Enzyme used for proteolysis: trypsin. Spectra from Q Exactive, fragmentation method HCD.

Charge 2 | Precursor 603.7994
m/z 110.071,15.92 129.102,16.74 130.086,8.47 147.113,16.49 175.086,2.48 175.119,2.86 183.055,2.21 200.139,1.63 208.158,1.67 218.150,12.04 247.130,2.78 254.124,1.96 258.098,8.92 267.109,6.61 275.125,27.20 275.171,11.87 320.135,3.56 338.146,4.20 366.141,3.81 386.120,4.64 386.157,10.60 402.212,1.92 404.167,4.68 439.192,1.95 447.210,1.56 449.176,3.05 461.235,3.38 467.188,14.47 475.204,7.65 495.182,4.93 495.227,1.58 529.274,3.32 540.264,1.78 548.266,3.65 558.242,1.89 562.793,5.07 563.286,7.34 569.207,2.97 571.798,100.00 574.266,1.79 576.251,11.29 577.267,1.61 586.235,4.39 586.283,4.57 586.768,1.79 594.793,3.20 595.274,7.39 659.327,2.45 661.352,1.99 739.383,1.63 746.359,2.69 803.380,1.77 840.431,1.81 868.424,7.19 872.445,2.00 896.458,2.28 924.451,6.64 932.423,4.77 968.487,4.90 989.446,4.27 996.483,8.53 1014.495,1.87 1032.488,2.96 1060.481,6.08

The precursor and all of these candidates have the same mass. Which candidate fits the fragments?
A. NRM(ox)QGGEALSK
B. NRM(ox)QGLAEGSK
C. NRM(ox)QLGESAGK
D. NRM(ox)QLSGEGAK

The answer is D. Matched fragment ions of the b and y series: 3 for A, 3 for B, 7 for C and 13 for D.

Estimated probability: 0.99
Marked peaks:
147.113,y1
218.150,y2
275.171,y3
461.235,y5
548.266,y6
661.352,y7
659.327,b5
746.359,b6
803.380,b7
932.423,b8
989.446,b9
495.227,b9++
1060.481,b10
129.102,y1-H2O
130.086,y1-NH3
200.139,y2-H2O
872.445,y9-CH4SO
254.124,b2-NH3
739.383,b7-CH4SO
868.424,b8-CH4SO
996.483,b10-CH4SO
1032.488,a10
571.798,prec-CH4SO++
594.793,prec-H2O++